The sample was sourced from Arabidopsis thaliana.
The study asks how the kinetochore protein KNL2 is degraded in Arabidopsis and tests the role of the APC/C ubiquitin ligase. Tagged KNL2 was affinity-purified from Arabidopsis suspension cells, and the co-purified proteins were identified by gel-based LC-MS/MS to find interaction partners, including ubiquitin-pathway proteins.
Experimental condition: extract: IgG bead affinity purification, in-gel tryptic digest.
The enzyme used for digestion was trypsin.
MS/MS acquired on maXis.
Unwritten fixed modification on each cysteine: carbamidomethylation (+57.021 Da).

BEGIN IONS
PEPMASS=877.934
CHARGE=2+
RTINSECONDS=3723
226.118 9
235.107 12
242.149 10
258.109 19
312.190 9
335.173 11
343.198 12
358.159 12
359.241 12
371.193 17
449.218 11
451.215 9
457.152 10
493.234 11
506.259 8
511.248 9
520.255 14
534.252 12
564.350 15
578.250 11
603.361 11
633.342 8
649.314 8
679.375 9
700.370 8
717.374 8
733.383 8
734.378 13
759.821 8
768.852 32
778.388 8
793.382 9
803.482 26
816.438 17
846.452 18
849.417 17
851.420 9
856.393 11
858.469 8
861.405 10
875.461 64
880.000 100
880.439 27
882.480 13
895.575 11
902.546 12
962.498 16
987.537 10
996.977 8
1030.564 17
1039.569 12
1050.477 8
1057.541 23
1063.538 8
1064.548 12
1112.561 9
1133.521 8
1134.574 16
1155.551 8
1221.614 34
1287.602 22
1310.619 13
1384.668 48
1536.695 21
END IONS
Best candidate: ADAIYSATLDTIANMGK - 99%
Modifications: none
Elemental formula: C75H123N19O27S
Monoisotopic mass: 1753.8557 Da
Cleavages seen: 12 of 16
Protein's organism: Arabidopsis thaliana
Measured neutral mass: 1753.853 Da
Residues the ladder does not order: A1-A3, M15-K17
Peaks accounted for: b3 at 258.109; y3 at 335.173; a4 at 343.198; b4 at 371.193; y4 at 449.218; a5 at 506.259; y5 at 520.255; b5 at 534.252; y6 at 633.342; y7-NH3 at 717.374; y7 at 734.378; b8 at 793.382; y8 at 849.417; y9 at 962.498; y10 at 1063.538; y11 at 1134.574; y12 at 1221.614; y13 at 1384.668